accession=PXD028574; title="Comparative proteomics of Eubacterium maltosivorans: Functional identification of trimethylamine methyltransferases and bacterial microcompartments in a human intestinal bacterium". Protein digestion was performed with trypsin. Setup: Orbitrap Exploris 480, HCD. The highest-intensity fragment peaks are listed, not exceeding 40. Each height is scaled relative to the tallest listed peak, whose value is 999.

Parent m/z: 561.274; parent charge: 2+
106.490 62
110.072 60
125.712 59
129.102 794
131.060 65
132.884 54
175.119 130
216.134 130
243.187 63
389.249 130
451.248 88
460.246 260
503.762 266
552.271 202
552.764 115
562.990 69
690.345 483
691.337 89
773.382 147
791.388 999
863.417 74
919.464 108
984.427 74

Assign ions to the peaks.
791.39 = y7, 690.35 = y6, 503.76 = y9(2+), 460.25 = y8(2+), 552.27 = precursor-H2O(2+), 773.38 = y7-H2O, 389.25 = y3, 175.12 = y1, 216.13 = int SK, 552.76 = precursor-NH3(2+)

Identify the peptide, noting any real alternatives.
* DSKTEGDTLR	0.99

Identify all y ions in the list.
y1, y3, y6, y7, y8 and y9.

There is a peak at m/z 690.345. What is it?
The signal at m/z 690.345 corresponds to y6, namely the last 6 residues (EGDTLR), charge 1+.